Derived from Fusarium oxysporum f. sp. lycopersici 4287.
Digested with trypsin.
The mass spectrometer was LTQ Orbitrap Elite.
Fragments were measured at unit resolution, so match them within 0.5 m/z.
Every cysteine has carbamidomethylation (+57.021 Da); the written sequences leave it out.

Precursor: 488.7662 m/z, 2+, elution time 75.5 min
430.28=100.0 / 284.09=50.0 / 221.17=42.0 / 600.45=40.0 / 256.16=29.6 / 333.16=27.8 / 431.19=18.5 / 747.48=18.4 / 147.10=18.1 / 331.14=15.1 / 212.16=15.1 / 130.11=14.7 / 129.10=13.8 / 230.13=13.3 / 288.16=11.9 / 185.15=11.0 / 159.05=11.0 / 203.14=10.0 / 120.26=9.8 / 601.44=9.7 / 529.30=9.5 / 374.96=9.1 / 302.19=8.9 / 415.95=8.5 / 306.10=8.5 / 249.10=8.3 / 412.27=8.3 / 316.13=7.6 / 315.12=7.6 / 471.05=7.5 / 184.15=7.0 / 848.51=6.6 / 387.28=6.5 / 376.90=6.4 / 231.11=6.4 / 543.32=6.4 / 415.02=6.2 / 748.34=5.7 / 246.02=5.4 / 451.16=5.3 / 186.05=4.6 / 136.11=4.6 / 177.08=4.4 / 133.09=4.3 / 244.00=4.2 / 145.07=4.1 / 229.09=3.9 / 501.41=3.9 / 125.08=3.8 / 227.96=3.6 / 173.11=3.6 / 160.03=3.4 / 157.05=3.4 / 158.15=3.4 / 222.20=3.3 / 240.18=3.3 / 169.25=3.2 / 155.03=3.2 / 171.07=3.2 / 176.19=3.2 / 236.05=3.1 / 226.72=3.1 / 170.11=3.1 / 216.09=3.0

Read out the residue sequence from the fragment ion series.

The precursor, m/z 488.7662 with charge state 2+, has neutral mass 975.518 Da.

With water plus a proton (19.018) as the starting point, the y ladder from the C-terminus reads:
y1 147.10: +128.08 = K/Q
y2 333.16: +186.06 = W
y3 430.28: +97.12 = P
y4 543.32: +113.04 = L/I
y5 600.45: +57.13 = G
y6 747.48: +147.03 = F
y7 848.51: +101.03 = T
MH+ - last y ion: 128.02 = tentatively K/Q, or A + G, order unknown

b series, N-terminal residue first, counted from a proton (1.007):
b(n) 129.10: +128.09 = tentatively K/Q, or A + G, order unknown
b(n) 230.13: +101.03 = T

These steps get as far as [gap 128.09]TFGLPW(K/Q), leaving the gaps open. Leu and Ile weigh the same, so both are written L.

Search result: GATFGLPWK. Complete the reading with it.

128.09 Da is GA, whose residues add up to 128.059.
Whole peptide: calculated 975.518 Da, measured 975.518.

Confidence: very high, 99%
Marked peaks:
- imm(F), 120.26
- b2, 129.10
- y1-NH3, 130.11
- y1, 147.10
- imm(W), 159.05
- b3-H2O, 212.16
- b3, 230.13
- y2-H2O, 315.12
- y2-NH3, 316.13
- y2, 333.16
- y3-H2O, 412.27
- y3, 430.28
- y3 isotope, 431.19
- b6-H2O, 529.30
- y4, 543.32
- y5, 600.45
- y5 isotope, 601.44
- y6, 747.48
- y6 isotope, 748.34
- y7, 848.51